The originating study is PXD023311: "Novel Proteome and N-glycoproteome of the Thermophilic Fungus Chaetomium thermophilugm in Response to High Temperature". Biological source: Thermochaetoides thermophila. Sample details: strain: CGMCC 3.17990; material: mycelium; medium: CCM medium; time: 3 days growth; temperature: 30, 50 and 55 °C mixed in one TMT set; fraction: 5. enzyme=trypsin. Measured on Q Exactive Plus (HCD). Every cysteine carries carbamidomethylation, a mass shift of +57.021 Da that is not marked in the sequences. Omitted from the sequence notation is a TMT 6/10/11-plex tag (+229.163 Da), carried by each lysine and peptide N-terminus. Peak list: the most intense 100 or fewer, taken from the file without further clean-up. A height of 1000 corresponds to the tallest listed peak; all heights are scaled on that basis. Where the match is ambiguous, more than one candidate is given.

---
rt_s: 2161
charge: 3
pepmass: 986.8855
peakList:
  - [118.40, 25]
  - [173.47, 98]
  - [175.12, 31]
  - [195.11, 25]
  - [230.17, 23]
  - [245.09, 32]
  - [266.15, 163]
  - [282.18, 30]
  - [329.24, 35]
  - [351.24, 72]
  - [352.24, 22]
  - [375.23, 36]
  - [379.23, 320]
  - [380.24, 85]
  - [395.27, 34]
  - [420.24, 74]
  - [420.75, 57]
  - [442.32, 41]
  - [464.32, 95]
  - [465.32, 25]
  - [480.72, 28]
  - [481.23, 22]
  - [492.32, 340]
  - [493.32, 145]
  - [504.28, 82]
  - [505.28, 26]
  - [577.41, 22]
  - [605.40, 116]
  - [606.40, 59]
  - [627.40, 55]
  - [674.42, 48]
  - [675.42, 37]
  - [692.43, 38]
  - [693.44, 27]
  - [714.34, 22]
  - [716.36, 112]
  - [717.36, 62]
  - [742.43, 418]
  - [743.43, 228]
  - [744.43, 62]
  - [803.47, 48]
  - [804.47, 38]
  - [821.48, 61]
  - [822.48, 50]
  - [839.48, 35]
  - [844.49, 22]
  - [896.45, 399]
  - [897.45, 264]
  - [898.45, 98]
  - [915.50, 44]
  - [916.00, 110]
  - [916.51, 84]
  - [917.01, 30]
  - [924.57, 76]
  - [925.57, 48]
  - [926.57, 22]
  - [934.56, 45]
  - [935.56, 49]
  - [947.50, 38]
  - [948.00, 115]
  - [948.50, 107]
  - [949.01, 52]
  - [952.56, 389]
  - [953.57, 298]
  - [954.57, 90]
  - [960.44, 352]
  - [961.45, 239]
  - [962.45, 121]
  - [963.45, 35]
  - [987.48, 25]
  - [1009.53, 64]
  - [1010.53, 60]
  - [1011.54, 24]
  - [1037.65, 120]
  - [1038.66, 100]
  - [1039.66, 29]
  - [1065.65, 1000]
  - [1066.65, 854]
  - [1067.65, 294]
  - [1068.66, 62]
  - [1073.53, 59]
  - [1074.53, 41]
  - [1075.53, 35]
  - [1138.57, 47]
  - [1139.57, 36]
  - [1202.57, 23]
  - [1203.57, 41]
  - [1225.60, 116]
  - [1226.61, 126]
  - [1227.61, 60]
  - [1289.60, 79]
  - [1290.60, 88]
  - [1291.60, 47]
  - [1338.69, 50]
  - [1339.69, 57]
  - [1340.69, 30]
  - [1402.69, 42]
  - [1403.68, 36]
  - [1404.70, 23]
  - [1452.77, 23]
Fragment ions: 175.12 y1 | 195.11 PP internal | 230.17 tag ion | 245.09 PM(ox) internal | 266.15 PPA internal | 282.18 PAL internal | 329.24 b1 | 375.23 y3 | 379.23 IPPA internal | 380.24 IPPA internal M+1 | 395.27 PALL internal | 442.32 b2 | 480.72 y8^2 | 481.23 y8^2 M+1 | 492.32 PPALL internal | 493.32 PPALL internal M+1 | 504.28 y4 | 505.28 y4 M+1 | 605.40 PPALLI internal | 606.40 PPALLI internal M+1 | 627.40 b4 | 716.36 y6 | 717.36 y6 M+1 | 742.43 b5 | 743.43 b5 M+1 | 744.43 b5 M+2 | 821.48 b6-18 | 822.48 b6-18 M+1 | 839.48 b6 | 896.45 y8-64 | 897.45 y8-64 M+1 | 898.45 y8-64 M+2 | 915.50 y17-64^2 | 924.57 a7 | 925.57 a7 M+1 | 926.57 a7 M+2 | 934.56 b7-18 | 935.56 b7-18 M+1 | 947.50 y17^2 | 952.56 b7 | 953.57 b7 M+1 | 954.57 b7 M+2 | 960.44 y8 | 961.45 y8 M+1 | 962.45 y8 M+2 | 963.45 y8 M+3 | 1009.53 y9-64 | 1010.53 y9-64 M+1 | 1011.54 y9-64 M+2 | 1037.65 a8 | 1038.66 a8 M+1 | 1039.66 a8 M+2 | 1065.65 b8 | 1066.65 b8 M+1 | 1067.65 b8 M+2 | 1068.66 b8 M+3 | 1073.53 y9 | 1074.53 y9 M+1 | 1075.53 y9 M+2 | 1138.57 y10-64 | 1139.57 y10-64 M+1 | 1202.57 y10 | 1225.60 y11-64 | 1226.61 y11-64 M+1 | 1227.61 y11-64 M+2 | 1289.60 y11 | 1290.60 y11 M+1 | 1291.60 y11 M+2 | 1338.69 y12-64 | 1339.69 y12-64 M+1 | 1340.69 y12-64 M+2 | 1402.69 y12 | 1403.68 y12 M+1 | 1404.70 y12 M+2
Rank 1: VLGQDPLIPPALLISEIPM(ox)PDESLR, firm, 99%
PTMs: oxidation on M19 | Formula: C131[13C]4H225N30[15N]O40S | Calculated mass: 2957.6350 Da | Precursor mass error: -0.1 ppm | Bonds covered: 16 of 24 | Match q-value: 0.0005 | Protein: Phospho-2-dehydro-3-deoxyheptonate aldolase (CTHT_0044960, G0S988) | Protein positions: 16-40 | Precursor neutral mass: 2957.635 Da | Order taken from the database: G3-Q4, P9-L13, P18-M19, P20-D21, S23-L24